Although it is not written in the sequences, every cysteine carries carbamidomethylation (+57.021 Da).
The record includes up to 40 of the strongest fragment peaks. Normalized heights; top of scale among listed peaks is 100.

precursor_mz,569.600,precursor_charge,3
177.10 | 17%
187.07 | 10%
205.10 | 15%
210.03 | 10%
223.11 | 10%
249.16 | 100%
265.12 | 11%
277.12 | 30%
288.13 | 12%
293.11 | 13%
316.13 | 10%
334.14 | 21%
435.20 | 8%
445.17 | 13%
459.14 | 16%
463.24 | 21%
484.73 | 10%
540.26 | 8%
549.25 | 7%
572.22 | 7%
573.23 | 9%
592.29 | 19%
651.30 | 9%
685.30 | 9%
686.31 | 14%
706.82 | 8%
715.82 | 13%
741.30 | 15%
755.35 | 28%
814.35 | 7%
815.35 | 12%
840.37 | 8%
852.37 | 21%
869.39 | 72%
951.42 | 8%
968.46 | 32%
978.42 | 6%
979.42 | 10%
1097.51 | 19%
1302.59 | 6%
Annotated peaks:
463.24  y3
592.29  y4
755.35  y5
869.39  y6
435.20  y6²⁺
968.46  y7
484.73  y7²⁺
1097.51  y8
549.25  y8²⁺
651.30  y10²⁺
715.82  y11²⁺
288.13  y4-NH3²⁺
852.37  y6-NH3
951.42  y7-NH3
540.26  y8-H2O²⁺
706.82  y11-H2O²⁺
249.16  a2
177.10  GF-CO internal
187.07  EG internal
205.10  GF internal
265.12  YE-CO internal
277.12  FE internal
293.11  YE internal
316.13  EGF-H2O internal
334.14  EGF internal
Putative peptide: YIEGFEVNYECRK (secure)
Theoretical neutral mass: 1705.7770 Da; Share of listed intensity explained: 77%; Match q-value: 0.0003; Neutral mass: 1705.778 Da

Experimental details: Sample: Salmo salar. Experimental condition: material: blood plasma. The enzyme used for digestion was trypsin. MS used: Q Exactive.